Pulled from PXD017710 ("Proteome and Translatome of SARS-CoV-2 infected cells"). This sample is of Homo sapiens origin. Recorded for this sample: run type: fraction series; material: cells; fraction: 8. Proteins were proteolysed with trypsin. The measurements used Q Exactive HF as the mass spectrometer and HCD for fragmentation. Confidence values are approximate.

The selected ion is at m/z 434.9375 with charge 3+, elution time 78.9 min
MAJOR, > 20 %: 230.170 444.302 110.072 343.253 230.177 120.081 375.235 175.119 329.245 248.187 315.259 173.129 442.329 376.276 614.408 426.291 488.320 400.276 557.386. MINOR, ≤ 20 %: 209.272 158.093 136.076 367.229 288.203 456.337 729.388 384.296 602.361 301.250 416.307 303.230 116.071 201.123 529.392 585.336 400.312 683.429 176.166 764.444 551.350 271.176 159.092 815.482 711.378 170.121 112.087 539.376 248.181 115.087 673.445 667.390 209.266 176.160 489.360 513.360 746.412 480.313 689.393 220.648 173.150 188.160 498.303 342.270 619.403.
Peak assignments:
ion	m/z
imm. R-NH3	112.087
y1-NH3	158.093
int LS-CO	173.129
y1	175.119
int LS	201.123
tag ion	230.170
y2-NH3	271.176
y2	288.203
a1	315.259
b1	343.253
y3	375.235
a2	416.307
b2-H2O	426.291
b2	444.302
y4	488.320
a3	529.392
b3-H2O	539.376
b3	557.386
y5-NH3	585.336
y5	602.361
b4	614.408
b5-H2O	683.429
y6	689.393
y7-NH3	729.388
y7	746.412
b6	815.482
Top candidate: [TMT6plex]-LTIGSNLSIR, probability 99%
Modified residues: a TMT 6/10/11-plex tag on the N-terminus | Monoisotopic mass: 1301.7870 Da | Precursor mass error: +2.8 ppm | Matched intensity: 53% | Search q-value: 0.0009 | Protein: X-ray repair cross-complementing protein 5 (XRCC5, P13010) | Protein positions: 251-260 | Taxon: Homo sapiens | Stretches of unproven order: none